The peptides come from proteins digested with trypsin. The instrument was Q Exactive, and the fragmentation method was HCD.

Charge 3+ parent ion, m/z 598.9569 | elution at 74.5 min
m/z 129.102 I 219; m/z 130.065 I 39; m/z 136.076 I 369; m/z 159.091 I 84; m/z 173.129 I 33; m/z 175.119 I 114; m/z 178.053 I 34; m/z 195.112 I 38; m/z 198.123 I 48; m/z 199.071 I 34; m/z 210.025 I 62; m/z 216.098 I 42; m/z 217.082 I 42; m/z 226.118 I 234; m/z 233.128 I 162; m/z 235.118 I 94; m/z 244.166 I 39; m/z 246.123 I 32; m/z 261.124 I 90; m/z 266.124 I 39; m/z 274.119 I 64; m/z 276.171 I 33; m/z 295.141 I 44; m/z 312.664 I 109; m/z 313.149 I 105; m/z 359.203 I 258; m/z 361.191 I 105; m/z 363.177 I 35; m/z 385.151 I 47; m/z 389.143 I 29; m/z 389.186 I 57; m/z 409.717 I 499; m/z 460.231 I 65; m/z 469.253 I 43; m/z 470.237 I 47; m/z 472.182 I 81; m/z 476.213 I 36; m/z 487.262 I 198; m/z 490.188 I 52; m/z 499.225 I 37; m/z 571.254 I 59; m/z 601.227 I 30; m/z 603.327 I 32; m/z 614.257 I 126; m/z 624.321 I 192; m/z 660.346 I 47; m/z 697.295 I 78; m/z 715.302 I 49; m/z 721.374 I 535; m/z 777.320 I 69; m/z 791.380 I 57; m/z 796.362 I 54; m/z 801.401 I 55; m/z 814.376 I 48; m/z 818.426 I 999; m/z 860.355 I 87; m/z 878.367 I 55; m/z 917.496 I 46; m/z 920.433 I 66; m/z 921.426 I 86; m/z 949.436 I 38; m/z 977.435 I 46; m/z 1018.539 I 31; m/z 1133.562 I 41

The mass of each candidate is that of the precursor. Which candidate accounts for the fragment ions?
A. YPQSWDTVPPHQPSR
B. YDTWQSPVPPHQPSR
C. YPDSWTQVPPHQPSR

Answer: A
Matched b and y ions per candidate: 18 for A, 12 for B and 13 for C.

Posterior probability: 0.99
Ions assigned: 136.076 -> Imm-Y | 159.091 -> Imm-W | 175.119 -> y(1) | 195.112 -> int PP | 198.123 -> int PQ-CO | 199.071 -> int DT-H2O | 216.098 -> int QS | 217.082 -> int DT | 226.118 -> int PQ | 233.128 -> a(2) | 235.118 -> int PH | 246.123 -> int SW-CO | 261.124 -> b(2) | 266.124 -> int HQ | 274.119 -> int SW | 295.141 -> int PQS-H2O | 312.664 -> y(5)++ | 313.149 -> int PQS | 359.203 -> y(3) | 361.191 -> y(6)++ | 363.177 -> int PHQ | 389.143 -> int SWD | 389.186 -> b(3) | 409.717 -> y(7)++ | 460.231 -> int PPHQ | 469.253 -> y(4)-H2O | 470.237 -> y(4)-NH3 | 476.213 -> b(4) | 487.262 -> y(4) | 614.257 -> int PQSWD | 624.321 -> y(5) | 715.302 -> int PQSWDT | 721.374 -> y(6) | 777.320 -> b(6) | 801.401 -> y(7)-NH3 | 818.426 -> y(7) | 860.355 -> b(7)-H2O | 878.367 -> b(7) | 917.496 -> y(8) | 949.436 -> a(8) | 977.435 -> b(8) | 1018.539 -> y(9) | 1133.562 -> y(10)